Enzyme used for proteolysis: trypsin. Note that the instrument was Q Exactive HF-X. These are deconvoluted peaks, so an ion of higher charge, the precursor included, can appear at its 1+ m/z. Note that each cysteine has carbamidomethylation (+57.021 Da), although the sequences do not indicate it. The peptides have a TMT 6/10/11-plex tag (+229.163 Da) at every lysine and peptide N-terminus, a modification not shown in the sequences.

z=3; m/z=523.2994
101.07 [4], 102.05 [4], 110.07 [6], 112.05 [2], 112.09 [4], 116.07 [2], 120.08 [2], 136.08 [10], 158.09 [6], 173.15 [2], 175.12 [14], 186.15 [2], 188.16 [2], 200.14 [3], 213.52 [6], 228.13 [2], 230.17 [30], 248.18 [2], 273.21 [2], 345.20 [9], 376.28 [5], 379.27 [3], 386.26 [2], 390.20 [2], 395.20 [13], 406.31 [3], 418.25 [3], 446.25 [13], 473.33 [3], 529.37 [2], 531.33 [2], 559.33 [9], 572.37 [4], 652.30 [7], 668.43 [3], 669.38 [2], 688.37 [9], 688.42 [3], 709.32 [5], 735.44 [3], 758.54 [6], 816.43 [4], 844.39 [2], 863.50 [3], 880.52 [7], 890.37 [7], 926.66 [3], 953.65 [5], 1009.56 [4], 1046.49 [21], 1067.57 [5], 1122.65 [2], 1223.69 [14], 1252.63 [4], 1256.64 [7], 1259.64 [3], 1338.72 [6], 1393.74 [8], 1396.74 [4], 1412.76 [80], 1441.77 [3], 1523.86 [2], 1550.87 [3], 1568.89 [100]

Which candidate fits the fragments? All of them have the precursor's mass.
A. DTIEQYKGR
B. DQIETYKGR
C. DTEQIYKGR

DTIEQYKGR, choice A. Number of matched b and y ions: 10 for A, 4 for B and 6 for C.

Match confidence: 98%
Peak annotations:
  230.17 whole tag
  175.12 y1
  1223.69 y8
  446.25 b2
  136.08 Y immonium
  688.37 b4
  559.33 b3
  345.20 b1
  880.52 y5
  158.09 y1-NH3
  1009.56 y6
  102.05 E immonium
  816.43 b5
  572.37 y3-NH3
  101.07 Q immonium
  112.09 R-NH3 immonium
  735.44 y4-NH3
  863.50 y5-NH3
  418.25 a2
  531.33 a3
  1122.65 y7